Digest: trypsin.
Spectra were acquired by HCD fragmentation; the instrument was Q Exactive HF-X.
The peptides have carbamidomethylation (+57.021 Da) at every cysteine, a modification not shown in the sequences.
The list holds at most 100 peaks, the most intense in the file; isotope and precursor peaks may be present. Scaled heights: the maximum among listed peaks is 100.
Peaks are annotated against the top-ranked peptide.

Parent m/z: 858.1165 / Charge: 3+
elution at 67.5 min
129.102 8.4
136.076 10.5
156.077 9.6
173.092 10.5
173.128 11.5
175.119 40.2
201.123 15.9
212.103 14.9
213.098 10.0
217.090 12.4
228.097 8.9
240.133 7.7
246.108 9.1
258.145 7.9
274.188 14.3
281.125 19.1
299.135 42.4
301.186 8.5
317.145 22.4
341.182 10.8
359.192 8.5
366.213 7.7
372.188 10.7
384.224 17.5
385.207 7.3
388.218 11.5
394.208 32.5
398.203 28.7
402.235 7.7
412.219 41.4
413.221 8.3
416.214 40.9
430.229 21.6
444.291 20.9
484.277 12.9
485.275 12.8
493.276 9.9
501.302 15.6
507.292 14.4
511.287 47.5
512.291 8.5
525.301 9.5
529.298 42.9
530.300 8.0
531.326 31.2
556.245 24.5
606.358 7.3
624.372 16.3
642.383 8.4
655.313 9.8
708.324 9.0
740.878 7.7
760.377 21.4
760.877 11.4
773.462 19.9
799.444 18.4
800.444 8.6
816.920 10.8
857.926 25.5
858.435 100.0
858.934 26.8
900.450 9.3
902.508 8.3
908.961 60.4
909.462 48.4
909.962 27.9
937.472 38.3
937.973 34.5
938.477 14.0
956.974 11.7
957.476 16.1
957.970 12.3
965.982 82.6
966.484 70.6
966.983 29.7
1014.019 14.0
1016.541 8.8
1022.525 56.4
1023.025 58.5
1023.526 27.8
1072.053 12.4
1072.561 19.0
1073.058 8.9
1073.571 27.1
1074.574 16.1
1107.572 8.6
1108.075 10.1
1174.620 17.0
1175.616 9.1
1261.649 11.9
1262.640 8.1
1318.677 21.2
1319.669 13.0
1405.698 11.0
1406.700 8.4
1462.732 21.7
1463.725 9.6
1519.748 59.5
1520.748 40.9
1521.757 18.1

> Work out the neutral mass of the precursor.
From (m/z − 1.00728) × 3 we get 2571.328 Da.

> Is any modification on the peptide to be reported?
Yes, list a diglycine remnant of ubiquitin on K22.

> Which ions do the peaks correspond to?
| m/z | ion |
|---|---|
| 173.092 | int. TA |
| 173.128 | a2+ |
| 175.119 | y1+ |
| 201.123 | b2+ |
| 212.103 | int. GGP |
| 228.097 | int. SGT-H2O |
| 240.133 | b3-H2O+ |
| 246.108 | int. SGT |
| 258.145 | b3+ |
| 274.188 | y2+ |
| 299.135 | int. GGPS |
| 317.145 | int. SGTA |
| 341.182 | b4-H2O+ |
| 359.192 | b4+ |
| 372.188 | int. EK(+114.04) |
| 402.235 | a5+ |
| 412.219 | b5-H2O+ |
| 413.221 | b5-H2O+ 13C |
| 430.229 | b5+ |
| 444.291 | y4+ |
| 501.302 | a6+ |
| 511.287 | b6-H2O+ |
| 512.291 | b6-H2O+ 13C |
| 529.298 | b6+ |
| 530.300 | b6+ 13C |
| 531.326 | y5+ |
| 624.372 | b7-H2O+ |
| 642.383 | b7+ |
| 760.377 | y15++ |
| 760.877 | y15++ 13C |
| 773.462 | y6+ |
| 816.920 | y16++ |
| 900.450 | y18-NH3++ |
| 902.508 | y7+ |
| 908.961 | y18++ |
| 909.462 | y18++ 13C |
| 909.962 | y18++ 13C2 |
| 937.472 | y19++ |
| 937.973 | y19++ 13C |
| 938.477 | y19++ 13C2 |
| 956.974 | y20-H2O++ |
| 957.476 | y20-NH3++ |
| 957.970 | y20-NH3++ 13C |
| 965.982 | y20++ |
| 966.484 | y20++ 13C |
| 966.983 | y20++ 13C2 |
| 1014.019 | y21-NH3++ |
| 1016.541 | y8+ |
| 1022.525 | y21++ |
| 1023.025 | y21++ 13C |
| 1023.526 | y21++ 13C2 |
| 1072.053 | y22++ |
| 1072.561 | y22++ 13C |
| 1073.058 | y22++ 13C2 |
| 1073.571 | y9+ |
| 1074.574 | y9+ 13C |
| 1107.572 | y23++ |
| 1108.075 | y23++ 13C |
| 1174.620 | y10+ |
| 1175.616 | y10+ 13C |
| 1261.649 | y11+ |
| 1318.677 | y12+ |
| 1319.669 | y12+ 13C |
| 1405.698 | y13+ |
| 1406.700 | y13+ 13C |
| 1462.732 | y14+ |
| 1463.725 | y14+ 13C |
| 1519.748 | y15+ |
| 1520.748 | y15+ 13C |
| 1521.757 | y15+ 13C2 |

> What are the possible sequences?
LSGTAVLGGPSLGGSGSTGNEK(+114.04)SGLVR (0.99)

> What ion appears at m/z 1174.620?
It is y10+ at m/z 1174.620: the last 10 residues (TGNEKSGLVR), charge 1+.

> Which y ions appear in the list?
y1, y2, y4, y5, y6, y7, y8, y9, y10, y11, y12, y13, y14, y15, y16, y18, y19, y20, y21, y22 and y23.

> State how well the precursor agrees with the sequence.
Compared with the calculated m/z (858.1157), the error amounts to +0.9 ppm.

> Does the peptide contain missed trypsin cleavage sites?
Zero.